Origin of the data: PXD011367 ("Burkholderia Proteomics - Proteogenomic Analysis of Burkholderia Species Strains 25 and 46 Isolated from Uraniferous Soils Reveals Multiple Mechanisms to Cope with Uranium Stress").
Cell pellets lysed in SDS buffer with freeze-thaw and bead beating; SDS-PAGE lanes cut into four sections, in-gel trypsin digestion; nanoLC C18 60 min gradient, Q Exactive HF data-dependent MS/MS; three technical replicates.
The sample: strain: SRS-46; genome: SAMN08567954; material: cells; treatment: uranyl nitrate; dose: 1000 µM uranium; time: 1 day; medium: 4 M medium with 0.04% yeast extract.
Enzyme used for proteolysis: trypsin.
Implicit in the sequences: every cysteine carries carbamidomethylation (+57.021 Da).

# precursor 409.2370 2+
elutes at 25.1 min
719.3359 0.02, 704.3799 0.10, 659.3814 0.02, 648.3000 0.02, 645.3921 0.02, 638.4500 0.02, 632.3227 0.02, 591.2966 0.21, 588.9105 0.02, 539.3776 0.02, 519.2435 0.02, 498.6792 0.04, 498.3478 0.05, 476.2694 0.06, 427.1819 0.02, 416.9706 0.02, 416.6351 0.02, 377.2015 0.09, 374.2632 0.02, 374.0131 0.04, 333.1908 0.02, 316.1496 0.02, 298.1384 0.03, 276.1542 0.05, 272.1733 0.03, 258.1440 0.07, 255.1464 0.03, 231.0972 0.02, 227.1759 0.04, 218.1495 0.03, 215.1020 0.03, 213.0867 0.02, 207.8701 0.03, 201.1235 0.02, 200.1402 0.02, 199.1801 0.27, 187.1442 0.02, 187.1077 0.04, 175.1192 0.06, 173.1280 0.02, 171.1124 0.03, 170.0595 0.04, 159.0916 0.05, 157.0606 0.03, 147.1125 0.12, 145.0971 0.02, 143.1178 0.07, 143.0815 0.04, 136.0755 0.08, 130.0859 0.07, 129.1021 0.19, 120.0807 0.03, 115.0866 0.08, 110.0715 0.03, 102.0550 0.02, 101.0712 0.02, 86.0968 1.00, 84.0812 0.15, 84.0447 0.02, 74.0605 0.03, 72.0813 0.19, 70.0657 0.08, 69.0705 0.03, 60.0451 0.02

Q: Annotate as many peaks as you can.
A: 72.0813 imm V, 74.0605 imm T, 84.0447 imm E-H2O, 84.0812 imm K-NH3, 86.0968 imm L/I, 102.0550 imm E, 129.1021 y1-H2O, 130.0859 y1-NH3, 147.1125 y1, 173.1280 int VT-CO, 187.1077 int DV-CO, 199.1801 a2, 201.1235 int VT, 213.0867 int TE-H2O, 215.1020 int DV, 227.1759 b2, 231.0972 int TE, 258.1440 y2-H2O, 276.1542 y2, 298.1384 int DVT-H2O, 316.1496 int DVT, 377.2015 y3, 476.2694 y4, 591.2966 y5, 704.3799 y6

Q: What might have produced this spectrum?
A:
#1 IIDVTEK (0.99)